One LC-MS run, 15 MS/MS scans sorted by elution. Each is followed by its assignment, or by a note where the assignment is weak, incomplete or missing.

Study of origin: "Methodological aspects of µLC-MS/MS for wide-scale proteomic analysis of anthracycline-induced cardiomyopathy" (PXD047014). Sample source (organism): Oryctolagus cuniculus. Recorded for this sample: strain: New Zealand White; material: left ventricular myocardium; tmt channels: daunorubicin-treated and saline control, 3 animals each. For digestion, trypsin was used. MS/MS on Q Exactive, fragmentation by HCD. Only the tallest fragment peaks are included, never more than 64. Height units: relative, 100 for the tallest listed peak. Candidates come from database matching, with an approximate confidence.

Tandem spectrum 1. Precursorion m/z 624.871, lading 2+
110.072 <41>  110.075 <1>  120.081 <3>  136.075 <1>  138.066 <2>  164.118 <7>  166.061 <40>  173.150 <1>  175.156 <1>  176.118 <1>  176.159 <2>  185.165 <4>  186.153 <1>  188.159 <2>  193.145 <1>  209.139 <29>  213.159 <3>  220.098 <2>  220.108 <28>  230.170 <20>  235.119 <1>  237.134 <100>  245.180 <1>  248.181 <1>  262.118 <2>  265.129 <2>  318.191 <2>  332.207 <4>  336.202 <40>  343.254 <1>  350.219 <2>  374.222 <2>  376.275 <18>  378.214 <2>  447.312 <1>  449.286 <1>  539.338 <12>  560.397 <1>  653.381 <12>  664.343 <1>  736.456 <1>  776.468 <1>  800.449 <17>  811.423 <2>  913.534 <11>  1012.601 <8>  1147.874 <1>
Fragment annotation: 237.134 b2; 110.072 H immonium; 336.202 b3; 209.139 a2; 230.170 whole tag; 376.275 y1; 800.449 y4; 539.338 y2; 653.381 y3; 913.534 y5; 1012.601 y6; 185.165 VI-28 internal; 120.081 F immonium; 213.159 VI internal; 350.219 HVI internal; 318.191 b3-18; 262.118 FN internal; 449.286 b4; 136.075 Y immonium
Leading candidate: VHVIFNYK(tmt) [near certain]
Modifications: a TMT 6/10/11-plex tag on K8
From protein: Calreticulin (CALR, P15253)
Residues: 144-151
Taxon: Oryctolagus cuniculus

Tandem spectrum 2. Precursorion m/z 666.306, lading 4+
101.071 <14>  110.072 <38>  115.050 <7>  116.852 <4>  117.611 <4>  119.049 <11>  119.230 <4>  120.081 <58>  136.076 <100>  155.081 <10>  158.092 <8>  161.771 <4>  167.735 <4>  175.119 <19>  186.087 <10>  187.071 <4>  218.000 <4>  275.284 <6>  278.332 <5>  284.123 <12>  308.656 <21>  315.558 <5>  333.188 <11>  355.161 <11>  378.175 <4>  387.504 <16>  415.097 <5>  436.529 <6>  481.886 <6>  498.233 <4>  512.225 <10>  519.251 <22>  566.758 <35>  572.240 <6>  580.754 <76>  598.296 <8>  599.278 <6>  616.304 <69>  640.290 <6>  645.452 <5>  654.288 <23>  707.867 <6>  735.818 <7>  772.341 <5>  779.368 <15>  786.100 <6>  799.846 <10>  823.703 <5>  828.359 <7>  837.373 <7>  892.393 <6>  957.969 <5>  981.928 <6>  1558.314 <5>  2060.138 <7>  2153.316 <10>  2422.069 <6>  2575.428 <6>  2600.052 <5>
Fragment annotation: 136.076 Y immonium; 580.754 b7^2+; 616.304 y6; 120.081 F immonium; 110.072 H immonium; 654.288 b8^2+; 519.251 y5; 308.656 y6^2+; 175.119 y1; 387.504 b7^3+; 779.368 y7; 101.071 Q immonium; 284.123 PGE internal; 355.161 PGEA internal; 333.188 y3; 799.846 b11^2+; 186.087 GQ internal; 155.081 PG internal; 512.225 b6^2+; 158.092 y1-17; 598.296 y6-18; 735.818 b9^2+; 828.359 b12^2+; 115.050 GG internal; 436.529 b8^3+; 599.278 y6-17; 572.240 b7-17^2+; 892.393 b13^2+; 187.071 GE internal
Leading candidate: (tmt)-TREEEC(mmts)HFYAGGQVYPGEASR picked at isotope +1 [near certain]
Modifications: a TMT 6/10/11-plex tag on the N-terminus and methylthio (MMTS) blocking on C6
From protein: thioredoxin-dependent peroxiredoxin (PRDX4, A0A5F9DD95)
Residues: 43-63
Taxon: Oryctolagus cuniculus

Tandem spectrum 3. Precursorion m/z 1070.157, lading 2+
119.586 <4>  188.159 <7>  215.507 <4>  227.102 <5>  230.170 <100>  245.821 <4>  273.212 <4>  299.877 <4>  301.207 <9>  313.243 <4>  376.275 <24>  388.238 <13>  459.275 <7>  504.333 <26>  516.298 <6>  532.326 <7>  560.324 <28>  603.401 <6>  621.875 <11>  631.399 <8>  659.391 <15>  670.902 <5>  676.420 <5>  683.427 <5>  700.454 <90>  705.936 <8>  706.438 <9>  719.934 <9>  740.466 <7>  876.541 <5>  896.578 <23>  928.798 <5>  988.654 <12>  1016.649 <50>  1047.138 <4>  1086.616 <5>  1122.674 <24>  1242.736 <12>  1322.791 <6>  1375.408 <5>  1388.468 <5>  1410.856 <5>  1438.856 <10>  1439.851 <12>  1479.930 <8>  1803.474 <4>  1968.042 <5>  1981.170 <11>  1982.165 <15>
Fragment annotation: 230.170 whole tag; 700.454 y4; 1016.649 b6; 560.324 b4; 504.333 y2; 376.275 y1; 1122.674 y8; 896.578 y6; 659.391 b5; 388.238 b2; 1439.851 b10 iso1; 1242.736 b8; 988.654 a6; 621.875 b8^2+; 1438.856 b10; 719.934 b10^2+; 301.207 b1; 631.399 a5; 1479.930 y9; 740.466 y9^2+; 532.326 a4; 459.275 b3; 603.401 y3; 683.427 y4-17; 227.102 PE internal; 273.212 a1
Leading candidate: (tmt)-ASATVK(tmt)PEPVPVQK(tmt) picked at isotope +1 [very likely]
Modifications: a TMT 6/10/11-plex tag on the N-terminus, a TMT 6/10/11-plex tag on K6 and a TMT 6/10/11-plex tag on K14
From protein: PDZ and LIM domain 5 (PDLIM5, A0A5F9CH65)
Residues: 142-155
Taxon: Oryctolagus cuniculus

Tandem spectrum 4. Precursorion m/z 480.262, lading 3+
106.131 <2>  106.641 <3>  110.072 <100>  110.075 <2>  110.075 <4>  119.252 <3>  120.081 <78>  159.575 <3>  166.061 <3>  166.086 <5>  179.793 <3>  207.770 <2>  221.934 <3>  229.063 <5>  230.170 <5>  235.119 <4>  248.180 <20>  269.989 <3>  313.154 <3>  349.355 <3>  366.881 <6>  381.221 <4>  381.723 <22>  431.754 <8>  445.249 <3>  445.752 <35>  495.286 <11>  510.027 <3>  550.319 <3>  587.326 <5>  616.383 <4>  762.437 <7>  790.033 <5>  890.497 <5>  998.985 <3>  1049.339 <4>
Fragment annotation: no ion series assigned
Leading candidate: none found

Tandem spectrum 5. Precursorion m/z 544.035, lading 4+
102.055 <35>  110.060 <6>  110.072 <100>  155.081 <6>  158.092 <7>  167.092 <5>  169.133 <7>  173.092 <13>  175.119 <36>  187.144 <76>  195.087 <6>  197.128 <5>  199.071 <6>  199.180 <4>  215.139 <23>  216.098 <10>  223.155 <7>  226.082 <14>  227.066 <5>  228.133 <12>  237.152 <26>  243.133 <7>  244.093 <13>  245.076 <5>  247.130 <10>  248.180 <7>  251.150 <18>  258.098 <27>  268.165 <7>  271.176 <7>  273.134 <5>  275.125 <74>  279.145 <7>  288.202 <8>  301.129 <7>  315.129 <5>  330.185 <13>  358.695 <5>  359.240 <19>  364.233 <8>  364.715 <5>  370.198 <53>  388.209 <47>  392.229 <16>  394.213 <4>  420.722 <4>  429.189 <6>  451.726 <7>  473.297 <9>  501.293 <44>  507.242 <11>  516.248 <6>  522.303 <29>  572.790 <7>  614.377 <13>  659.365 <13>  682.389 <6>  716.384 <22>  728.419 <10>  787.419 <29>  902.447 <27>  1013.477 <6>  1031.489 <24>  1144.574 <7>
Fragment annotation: 110.072 H immonium; 187.144 TL-28 internal; 275.125 b2; 370.198 b3-18; 388.209 b3; 501.293 b4; 175.119 y1; 102.055 E immonium; 787.419 y7; 522.303 y4; 902.447 y8; 1031.489 y9; 215.139 TL internal; 716.384 y6; 359.240 y3; 251.150 b4^2+; 226.082 NE-18 internal; 244.093 NE internal; 330.185 y5^2+; 659.365 y5; 614.377 b5; 173.092 AT internal; 228.133 IN internal; 507.242 y9-18^2+; 728.419 b6; 247.130 a2; 216.098 NE-28 internal; 473.297 a4; 288.202 y2; 364.233 HLI internal; 243.133 LE internal; 451.726 y8^2+; 301.129 HY internal; 158.092 y1-17; 1144.574 y10; 572.790 y10^2+; 271.176 y2-17; 195.087 GH internal; 516.248 y9^2+; 155.081 AT-18 internal; 429.189 AGHY internal; 1013.477 y9-18; 227.066 ED-18 internal; 358.695 y6^2+; 197.128 TL-18 internal; 167.092 GH-28 internal; 273.134 HY-28 internal; 364.715 b6^2+; 245.076 ED internal; 315.129 NEA internal; 420.722 b7-17^2+; 394.213 y7^2+
Leading candidate: HHLIINEATLEDAGHYALR [near certain]
Modifications: none
From protein: Myosin-binding protein C, cardiac-type (MYBPC3, A0A5F9D9Z5)
Residues: 511-529
Taxon: Oryctolagus cuniculus

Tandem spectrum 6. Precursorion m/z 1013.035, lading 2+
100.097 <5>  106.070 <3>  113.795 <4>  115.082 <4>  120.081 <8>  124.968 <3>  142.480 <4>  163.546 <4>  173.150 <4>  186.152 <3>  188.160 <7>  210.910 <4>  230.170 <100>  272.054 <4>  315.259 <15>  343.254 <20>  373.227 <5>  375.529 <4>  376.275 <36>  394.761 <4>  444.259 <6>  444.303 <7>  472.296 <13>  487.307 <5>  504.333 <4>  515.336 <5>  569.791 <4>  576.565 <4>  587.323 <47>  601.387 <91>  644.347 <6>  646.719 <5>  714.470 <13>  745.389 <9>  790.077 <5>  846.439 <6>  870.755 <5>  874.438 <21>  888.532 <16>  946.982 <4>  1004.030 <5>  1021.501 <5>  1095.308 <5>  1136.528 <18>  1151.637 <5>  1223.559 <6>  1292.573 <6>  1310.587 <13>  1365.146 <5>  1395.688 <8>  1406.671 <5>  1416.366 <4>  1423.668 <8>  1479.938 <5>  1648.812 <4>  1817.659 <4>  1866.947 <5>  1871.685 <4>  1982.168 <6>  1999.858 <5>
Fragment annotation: 230.170 whole tag; 601.387 y3; 587.323 b3; 376.275 y1; 874.438 b6; 343.254 b1; 1136.528 b8; 888.532 y6; 315.259 a1; 472.296 b2; 1310.587 b10; 714.470 y4; 745.389 b5; 120.081 F immonium; 1395.688 a11; 1423.668 b11; 444.303 a2; 1223.559 b9; 1292.573 b10-18; 644.347 b4; 846.439 a6; 487.307 y2-17; 1021.501 b7; 504.333 y2
Leading candidate: (tmt)-LEDGTEFDSSLPQK(tmt) picked at isotope +1 [near certain]
Modifications: a TMT 6/10/11-plex tag on the N-terminus and a TMT 6/10/11-plex tag on K14
From protein: peptidylprolyl isomerase (FKBP2, A0A5F9D355)
Residues: 58-71
Taxon: Oryctolagus cuniculus

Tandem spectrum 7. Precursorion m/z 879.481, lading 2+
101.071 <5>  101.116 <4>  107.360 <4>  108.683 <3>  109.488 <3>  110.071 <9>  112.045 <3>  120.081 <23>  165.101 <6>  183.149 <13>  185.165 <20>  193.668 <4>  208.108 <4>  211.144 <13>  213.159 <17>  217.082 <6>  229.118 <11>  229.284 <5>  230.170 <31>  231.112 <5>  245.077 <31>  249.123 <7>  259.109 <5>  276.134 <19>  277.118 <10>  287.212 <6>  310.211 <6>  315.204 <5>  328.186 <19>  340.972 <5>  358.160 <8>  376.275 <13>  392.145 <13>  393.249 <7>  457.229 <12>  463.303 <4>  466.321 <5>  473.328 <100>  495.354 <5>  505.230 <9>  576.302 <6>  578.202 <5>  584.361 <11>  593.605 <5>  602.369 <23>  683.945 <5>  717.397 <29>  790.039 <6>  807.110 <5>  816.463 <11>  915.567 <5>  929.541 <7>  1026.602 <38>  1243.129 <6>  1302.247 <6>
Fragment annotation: 473.328 y2; 1026.602 y7; 245.077 DE internal; 230.170 whole tag; 717.397 y4; 602.369 y3; 120.081 F immonium; 185.165 a2; 276.134 FQ internal; 328.186 b3; 213.159 b2; 376.275 y1; 211.144 PL internal; 392.145 DEF internal; 183.149 PL-28 internal; 457.229 b4; 584.361 y3-18; 229.118 LD internal; 816.463 y5; 277.118 EF internal; 505.230 LDEF internal; 358.160 LDE internal; 929.541 y6; 249.123 EF-28 internal; 217.082 DE-28 internal; 310.211 PLV internal; 101.071 Q immonium; 259.109 EF-18 internal
Leading candidate: VLDEFQPLVDEPK(tmt) [near certain]
Modifications: a TMT 6/10/11-plex tag on K13
From protein: Albumin (ALB, P49065)
Residues: 397-409
Taxon: Oryctolagus cuniculus

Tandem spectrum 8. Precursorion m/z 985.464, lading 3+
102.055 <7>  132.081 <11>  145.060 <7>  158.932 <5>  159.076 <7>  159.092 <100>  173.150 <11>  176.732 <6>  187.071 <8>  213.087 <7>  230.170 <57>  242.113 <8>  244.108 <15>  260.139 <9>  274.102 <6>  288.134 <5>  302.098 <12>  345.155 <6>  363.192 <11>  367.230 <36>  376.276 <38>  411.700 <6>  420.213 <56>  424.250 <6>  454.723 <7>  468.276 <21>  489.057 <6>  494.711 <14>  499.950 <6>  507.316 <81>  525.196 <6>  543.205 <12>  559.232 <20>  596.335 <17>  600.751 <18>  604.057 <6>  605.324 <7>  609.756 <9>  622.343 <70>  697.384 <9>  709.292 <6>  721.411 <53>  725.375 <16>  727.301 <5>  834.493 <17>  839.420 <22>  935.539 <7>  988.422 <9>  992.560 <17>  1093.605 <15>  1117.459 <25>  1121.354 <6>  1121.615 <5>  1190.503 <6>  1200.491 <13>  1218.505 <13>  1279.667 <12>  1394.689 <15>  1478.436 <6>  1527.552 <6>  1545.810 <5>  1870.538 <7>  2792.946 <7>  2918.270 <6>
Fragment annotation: 159.092 W immonium; 507.316 y2; 622.343 y3; 230.170 whole tag; 420.213 b5^2+; 721.411 y4; 376.276 y1; 367.230 b1; 1117.459 b7; 839.420 b5; 468.276 b2; 559.232 b7^2+; 600.751 b8-18^2+; 834.493 y5; 992.560 y7; 596.335 b3; 725.375 b4; 1394.689 y11; 1093.605 y8; 244.108 WG internal; 494.711 b6^2+; 1200.491 b8-18; 1218.505 b8; 302.098 N(deam)GE internal; 1279.667 y10; 363.192 b4^2+; 260.139 TW-28 internal; 697.384 a4; 988.422 b6; 609.756 b8^2+; 187.071 GE internal; 159.076 TG internal; 102.055 E immonium; 935.539 y6; 1190.503 a8; 345.155 TWG internal; 411.700 b5-17^2+; 288.134 TW internal
Leading candidate: (tmt)-HTQENC(mmts)ETWGVN(deam)GETGTLVDMK(tmt) [very likely]
Modifications: a TMT 6/10/11-plex tag on the N-terminus, methylthio (MMTS) blocking on C6, deamidation on N12 and a TMT 6/10/11-plex tag on K22
From protein: T-complex protein 1 subunit gamma (CCT3, G1SCN8)
Residues: 470-491
Taxon: Oryctolagus cuniculus

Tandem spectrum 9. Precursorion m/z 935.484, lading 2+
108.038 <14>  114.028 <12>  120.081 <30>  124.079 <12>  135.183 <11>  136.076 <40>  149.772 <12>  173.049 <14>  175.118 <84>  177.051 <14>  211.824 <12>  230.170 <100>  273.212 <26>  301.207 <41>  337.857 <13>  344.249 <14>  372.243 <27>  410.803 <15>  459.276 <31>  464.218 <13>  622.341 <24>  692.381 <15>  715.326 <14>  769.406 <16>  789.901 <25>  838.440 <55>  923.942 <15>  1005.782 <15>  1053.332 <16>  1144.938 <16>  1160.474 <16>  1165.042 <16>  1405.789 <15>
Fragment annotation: 230.170 whole tag; 175.118 y1; 838.440 y8; 301.207 b1; 136.076 Y immonium; 459.276 b3; 120.081 F immonium; 372.243 b2; 273.212 a1; 622.341 b4; 769.406 b5; 344.249 a2
Leading candidate: (tmt)-AASYFFDGSSYAVVR picked at isotope +1 [very likely]
Modifications: a TMT 6/10/11-plex tag on the N-terminus
From protein: Laminin subunit alpha-4 (LAMA4, G1SXN3)
Residues: 956-970
Taxon: Oryctolagus cuniculus

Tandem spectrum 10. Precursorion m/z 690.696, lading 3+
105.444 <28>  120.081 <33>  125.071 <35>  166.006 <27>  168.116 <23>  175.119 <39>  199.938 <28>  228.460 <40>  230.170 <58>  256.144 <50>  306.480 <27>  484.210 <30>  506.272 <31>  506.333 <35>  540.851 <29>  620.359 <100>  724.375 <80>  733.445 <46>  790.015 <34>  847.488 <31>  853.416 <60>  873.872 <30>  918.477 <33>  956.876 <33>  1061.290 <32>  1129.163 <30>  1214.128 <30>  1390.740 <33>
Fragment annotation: 620.359 b3; 724.375 y6; 853.416 y7; 230.170 whole tag; 733.445 b4; 175.119 y1; 120.081 F immonium; 506.272 y4; 847.488 b5
Leading candidate: K(tmt)FDLNSPWEAFPAYR [very likely]; or (tmt)-KFDLNSPWEAFPAYR [long shot]
Modifications: a TMT 6/10/11-plex tag on K1
From protein: NADH dehydrogenase [ubiquinone] iron-sulfur protein 3, mitochondrial (NDUFS3, G1SQU6)
Residues: 231-245
Taxon: Oryctolagus cuniculus

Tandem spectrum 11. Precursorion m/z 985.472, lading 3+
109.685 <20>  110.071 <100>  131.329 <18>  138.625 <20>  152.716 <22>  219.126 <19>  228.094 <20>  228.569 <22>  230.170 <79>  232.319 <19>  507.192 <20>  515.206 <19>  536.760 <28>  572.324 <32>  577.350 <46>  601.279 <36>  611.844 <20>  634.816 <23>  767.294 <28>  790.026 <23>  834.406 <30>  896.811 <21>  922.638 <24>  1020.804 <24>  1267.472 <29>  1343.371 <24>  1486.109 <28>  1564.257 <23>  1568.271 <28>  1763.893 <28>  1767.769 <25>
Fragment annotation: 110.071 H immonium; 230.170 whole tag; 577.350 y3; 601.279 b8^2+; 572.324 b3; 834.406 b5; 536.760 b7^2+
Leading candidate: (tmt)-DLNLC(mmts)HTELEADLEQM(ox)ETSNK(tmt) picked at isotope +1 [likely]

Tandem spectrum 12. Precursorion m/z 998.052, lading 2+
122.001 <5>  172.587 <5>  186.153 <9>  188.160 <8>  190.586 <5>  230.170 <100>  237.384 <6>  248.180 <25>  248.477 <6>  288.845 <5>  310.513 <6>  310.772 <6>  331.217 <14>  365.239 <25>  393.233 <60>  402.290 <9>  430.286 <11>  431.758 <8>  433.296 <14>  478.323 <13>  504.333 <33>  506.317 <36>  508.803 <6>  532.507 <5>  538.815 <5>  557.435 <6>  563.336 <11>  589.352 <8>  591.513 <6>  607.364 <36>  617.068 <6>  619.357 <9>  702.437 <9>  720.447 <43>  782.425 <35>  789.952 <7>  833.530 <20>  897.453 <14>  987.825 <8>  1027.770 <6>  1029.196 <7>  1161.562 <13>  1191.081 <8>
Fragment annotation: 230.170 whole tag; 393.233 b1; 720.447 b4; 506.317 b2; 607.364 b3; 782.425 y5; 504.333 y3; 365.239 a1; 833.530 b5; 897.453 y6; 433.296 y2; 1161.562 y8; 478.323 a2; 702.437 b4-18; 619.357 y4; 589.352 b3-18
Leading candidate: (tmt)-YITLIYTN(deam)YDAGK(tmt) picked at isotope +1 [very likely]
Modifications: a TMT 6/10/11-plex tag on the N-terminus, deamidation on N8 and a TMT 6/10/11-plex tag on K13
From protein: glutathione transferase (GSTP1, G1U9R0)
Residues: 330-342
Taxon: Oryctolagus cuniculus

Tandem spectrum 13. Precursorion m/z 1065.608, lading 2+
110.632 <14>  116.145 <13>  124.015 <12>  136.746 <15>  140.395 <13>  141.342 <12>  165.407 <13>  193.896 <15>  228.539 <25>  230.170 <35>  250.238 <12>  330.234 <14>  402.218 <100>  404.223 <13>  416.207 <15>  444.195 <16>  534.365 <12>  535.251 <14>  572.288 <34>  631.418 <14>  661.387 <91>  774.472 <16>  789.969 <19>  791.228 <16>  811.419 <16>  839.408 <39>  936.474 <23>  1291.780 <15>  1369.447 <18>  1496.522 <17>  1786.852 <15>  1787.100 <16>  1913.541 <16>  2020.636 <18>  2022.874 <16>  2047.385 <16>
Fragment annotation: 402.218 b2; 661.387 y4; 839.408 b7; 230.170 whole tag; 572.288 b4; 811.419 a7; 774.472 y5; 535.251 P(ox)GPP(ox)GP internal; 631.418 PPPIIL internal; 534.365 PPIIL internal
Leading candidate: (tmt)-GDP(ox)GPP(ox)GPPPIILPGMK(tmt) [long shot]

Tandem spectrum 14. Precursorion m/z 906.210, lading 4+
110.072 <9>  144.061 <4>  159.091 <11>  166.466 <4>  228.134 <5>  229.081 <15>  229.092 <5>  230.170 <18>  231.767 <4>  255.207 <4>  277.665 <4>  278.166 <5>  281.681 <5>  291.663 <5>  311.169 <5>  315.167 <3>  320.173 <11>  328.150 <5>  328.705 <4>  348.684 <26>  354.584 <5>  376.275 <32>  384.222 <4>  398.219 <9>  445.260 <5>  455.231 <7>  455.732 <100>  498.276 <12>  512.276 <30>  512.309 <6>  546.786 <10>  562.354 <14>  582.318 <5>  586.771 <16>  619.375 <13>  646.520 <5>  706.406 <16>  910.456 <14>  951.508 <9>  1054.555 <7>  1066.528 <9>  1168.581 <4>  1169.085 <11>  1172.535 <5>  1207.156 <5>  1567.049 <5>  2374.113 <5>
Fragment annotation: 455.732 b7^2+; 376.275 y1; 512.276 b8^2+; 348.684 b5^2+; 230.170 whole tag; 706.406 y4; 586.771 b9^2+; 910.456 b7; 562.354 y2; 619.375 y3; 159.091 W immonium; 320.173 b4^2+; 398.219 b6^2+; 1066.528 y8; 110.072 H immonium; 951.508 y7; 1054.555 y18^2+; 582.318 b3; 445.260 b2; 1172.535 b9; 229.092 NN internal; 281.681 y2^2+; 228.134 IN internal; 311.169 b4-18^2+; 291.663 b3^2+
Leading candidate: (tmt)-SQHGGVDIC(mmts)INNAGFARPDTLLDGSTSGWK(tmt) picked at isotope +1 [very likely]; or (tmt)-SQHGGVDIC(mmts)INN(deam)AGFARPDTLLDGSTSGWK(tmt) [long shot]
Modifications: a TMT 6/10/11-plex tag on the N-terminus, methylthio (MMTS) blocking on C9 and a TMT 6/10/11-plex tag on K30
From protein: Dehydrogenase/reductase SDR family member 11 (DHRS11, A0A2Z6DUF7)
Residues: 86-115
Taxon: Oryctolagus cuniculus

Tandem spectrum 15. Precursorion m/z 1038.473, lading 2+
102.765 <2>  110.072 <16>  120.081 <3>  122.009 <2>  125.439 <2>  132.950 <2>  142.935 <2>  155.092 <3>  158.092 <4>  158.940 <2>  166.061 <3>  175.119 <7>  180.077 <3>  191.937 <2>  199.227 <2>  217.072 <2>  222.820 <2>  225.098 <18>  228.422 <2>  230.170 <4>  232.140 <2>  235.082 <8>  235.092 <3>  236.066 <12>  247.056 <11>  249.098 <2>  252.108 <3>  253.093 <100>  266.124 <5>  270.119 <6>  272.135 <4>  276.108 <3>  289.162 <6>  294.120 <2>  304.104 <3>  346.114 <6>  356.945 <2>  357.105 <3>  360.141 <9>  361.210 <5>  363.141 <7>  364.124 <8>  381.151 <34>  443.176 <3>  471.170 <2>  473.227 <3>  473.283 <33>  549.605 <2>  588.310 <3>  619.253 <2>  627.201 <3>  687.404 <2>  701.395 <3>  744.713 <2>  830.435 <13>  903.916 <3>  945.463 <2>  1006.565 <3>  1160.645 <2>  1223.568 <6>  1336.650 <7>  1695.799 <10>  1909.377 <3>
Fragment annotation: 253.093 b2; 381.151 b3; 473.283 y5; 225.098 a2; 110.072 H immonium; 830.435 y8; 247.056 PC(mmts) internal; 1695.799 y15; 360.141 PC(mmts)I internal; 235.082 b2-18; 364.124 b3-17; 363.141 b3-18; 175.119 y1; 1336.650 y12; 289.162 y3; 1223.568 y11; 266.124 HQ internal; 272.135 y3-17; 158.092 y1-17; 701.395 y7; 473.227 PC(mmts)II internal; 588.310 y6; 903.916 y16-17^2+; 120.081 F immonium; 627.201 b5; 232.140 y2; 945.463 y9
Leading candidate: DHQPC(mmts)IIFMDEIDAIGGR [near certain]
Modifications: methylthio (MMTS) blocking on C5
From protein: 26S proteasome regulatory subunit 10B (PSMC6, G1T3S1)
Residues: 238-255
Taxon: Oryctolagus cuniculus